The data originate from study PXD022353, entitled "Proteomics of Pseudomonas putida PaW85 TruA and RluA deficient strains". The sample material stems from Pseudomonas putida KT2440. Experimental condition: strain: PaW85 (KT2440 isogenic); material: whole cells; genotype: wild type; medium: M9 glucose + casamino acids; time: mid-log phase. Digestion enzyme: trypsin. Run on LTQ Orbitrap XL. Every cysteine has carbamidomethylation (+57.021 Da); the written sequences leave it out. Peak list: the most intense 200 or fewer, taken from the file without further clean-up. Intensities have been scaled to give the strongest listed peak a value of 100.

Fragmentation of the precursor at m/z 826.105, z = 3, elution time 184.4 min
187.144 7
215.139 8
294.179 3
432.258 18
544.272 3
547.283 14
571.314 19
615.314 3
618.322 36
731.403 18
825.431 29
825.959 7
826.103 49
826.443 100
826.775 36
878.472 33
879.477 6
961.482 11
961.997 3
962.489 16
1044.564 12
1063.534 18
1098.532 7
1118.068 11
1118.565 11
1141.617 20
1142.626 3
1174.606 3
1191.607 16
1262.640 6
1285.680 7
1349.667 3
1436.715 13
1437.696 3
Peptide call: KLAEIFDGGIFGSPDAKEEIIAR (90%)
Formula: C112H178N28O35; Monoisotopic mass: 2475.3009 Da; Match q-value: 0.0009; Taxon: Pseudomonas putida; Measured neutral mass: 2475.293 Da; Order not fixed by the main ion series: A3-I5, F6-I10, G12-S13, P14-R23
Annotation:
  1141.62 y10
  571.31 y10^2
  1285.68 y12
  961.48 y18^2
  1118.07 y21^2
  1174.61 y22^2
  1044.56 b10
  826.10 parent^3
  826.44 parent^3+i
  826.78 parent^3+2i
  1118.57 y21^2+i
  1142.63 y10+i